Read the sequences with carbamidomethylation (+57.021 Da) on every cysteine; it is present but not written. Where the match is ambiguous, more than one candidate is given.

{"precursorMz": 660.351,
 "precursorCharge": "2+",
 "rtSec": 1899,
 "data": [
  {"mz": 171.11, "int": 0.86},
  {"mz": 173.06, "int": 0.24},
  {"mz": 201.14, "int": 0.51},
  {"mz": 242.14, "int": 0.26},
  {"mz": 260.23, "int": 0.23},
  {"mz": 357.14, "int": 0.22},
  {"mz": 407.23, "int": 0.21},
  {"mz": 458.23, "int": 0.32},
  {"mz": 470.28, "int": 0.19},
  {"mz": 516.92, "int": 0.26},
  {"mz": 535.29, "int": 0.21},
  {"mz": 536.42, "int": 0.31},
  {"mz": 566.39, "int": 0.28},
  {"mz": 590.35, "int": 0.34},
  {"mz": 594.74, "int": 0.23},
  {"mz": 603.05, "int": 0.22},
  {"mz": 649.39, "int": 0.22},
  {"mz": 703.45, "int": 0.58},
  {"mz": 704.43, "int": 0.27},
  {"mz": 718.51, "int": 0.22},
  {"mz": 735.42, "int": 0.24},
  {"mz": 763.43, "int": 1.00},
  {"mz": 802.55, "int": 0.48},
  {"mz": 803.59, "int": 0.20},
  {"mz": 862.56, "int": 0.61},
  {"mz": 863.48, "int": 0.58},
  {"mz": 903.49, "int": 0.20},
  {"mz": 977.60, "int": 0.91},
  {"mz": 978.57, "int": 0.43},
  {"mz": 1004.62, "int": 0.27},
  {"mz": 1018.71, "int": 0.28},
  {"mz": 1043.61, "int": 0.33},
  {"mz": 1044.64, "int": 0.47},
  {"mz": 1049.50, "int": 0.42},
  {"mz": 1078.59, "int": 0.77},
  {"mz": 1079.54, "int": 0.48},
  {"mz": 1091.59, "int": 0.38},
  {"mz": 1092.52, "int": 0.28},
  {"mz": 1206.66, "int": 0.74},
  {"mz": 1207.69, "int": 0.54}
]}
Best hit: LGATDVNNQFLK 0.99
Chemical formula: C58H94N16O19; Share of listed intensity explained: 51%; Bonds covered: 10 of 11
Matched peaks: y2 (260.23); y3 (407.23); y4 (535.29); y5 (649.39); y6 (763.43); y7 (862.56); y8 (977.60); y9 (1078.59); y11 (1206.66); b2 (171.11); b3 (242.14); b5 (458.23); y10-H2O^2 (566.39); y8 M+1 (978.57); y9 M+1 (1079.54); y11 M+1 (1207.69)

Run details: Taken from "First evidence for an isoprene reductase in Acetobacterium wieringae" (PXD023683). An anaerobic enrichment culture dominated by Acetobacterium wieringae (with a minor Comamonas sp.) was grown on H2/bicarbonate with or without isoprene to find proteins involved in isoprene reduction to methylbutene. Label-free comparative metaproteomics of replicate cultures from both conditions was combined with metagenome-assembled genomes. Sample conditions: organism: enrichment culture (Acetobacterium wieringae and Comamonas sp.); material: cells; medium: H2/bicarbonate minimal medium; treatment: isoprene; time: 10 days. Protease for the digest: trypsin. The mass spectrometer used was Orbitrap Fusion Lumos, with HCD as the fragmentation method. Fragment masses are of low resolution, good to about 0.5 m/z.